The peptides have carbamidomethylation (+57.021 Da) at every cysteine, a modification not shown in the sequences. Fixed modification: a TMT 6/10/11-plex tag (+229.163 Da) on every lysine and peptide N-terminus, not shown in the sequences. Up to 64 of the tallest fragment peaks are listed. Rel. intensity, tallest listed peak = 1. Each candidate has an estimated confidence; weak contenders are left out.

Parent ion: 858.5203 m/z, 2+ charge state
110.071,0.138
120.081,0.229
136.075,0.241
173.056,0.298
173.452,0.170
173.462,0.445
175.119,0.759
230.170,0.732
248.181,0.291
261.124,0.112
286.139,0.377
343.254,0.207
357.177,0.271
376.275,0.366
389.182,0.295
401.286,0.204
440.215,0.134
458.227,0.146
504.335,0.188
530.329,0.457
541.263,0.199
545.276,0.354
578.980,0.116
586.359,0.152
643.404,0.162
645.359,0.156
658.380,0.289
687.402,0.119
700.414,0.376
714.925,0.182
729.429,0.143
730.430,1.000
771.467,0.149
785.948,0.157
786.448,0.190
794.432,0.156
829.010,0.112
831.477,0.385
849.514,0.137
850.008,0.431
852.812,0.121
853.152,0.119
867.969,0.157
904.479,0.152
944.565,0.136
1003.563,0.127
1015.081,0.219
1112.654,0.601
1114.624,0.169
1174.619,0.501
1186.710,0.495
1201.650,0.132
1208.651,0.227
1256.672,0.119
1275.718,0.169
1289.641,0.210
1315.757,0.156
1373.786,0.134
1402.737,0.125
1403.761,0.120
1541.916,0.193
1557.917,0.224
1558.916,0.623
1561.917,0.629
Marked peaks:
  175.119 y1 +R
  401.286 y3 +IL
  530.329 y4 +E
  645.359 y5 +D
  1373.786 y9
  687.402 y9++
  343.254 b1 +L
  1186.710 b6
  1315.757 b7 +E
  658.380 b7++
  714.925 b8++ +I
  1541.916 b9 +L
  771.467 b9++
  849.514 prec-H2O++
  850.008 prec-NH3++
  230.170 cleaved tag
Rank 1: LKELEDEILR, 0.99
Elemental formula: C71[13C]8H136N16[15N]2O23
Explained intensity: 28%
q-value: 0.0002
Protein: Dynein axonemal heavy chain 2 (DNAH2, Q9P225)
Order taken from the database: K2-E5

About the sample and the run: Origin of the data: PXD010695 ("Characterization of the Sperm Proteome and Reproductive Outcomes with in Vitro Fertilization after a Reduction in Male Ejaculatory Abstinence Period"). Derived from Homo sapiens. Conditions of this sample: material: sperm from semen; clinical group: normal. The proteins were cleaved with trypsin. Instrument: Orbitrap Fusion, HCD.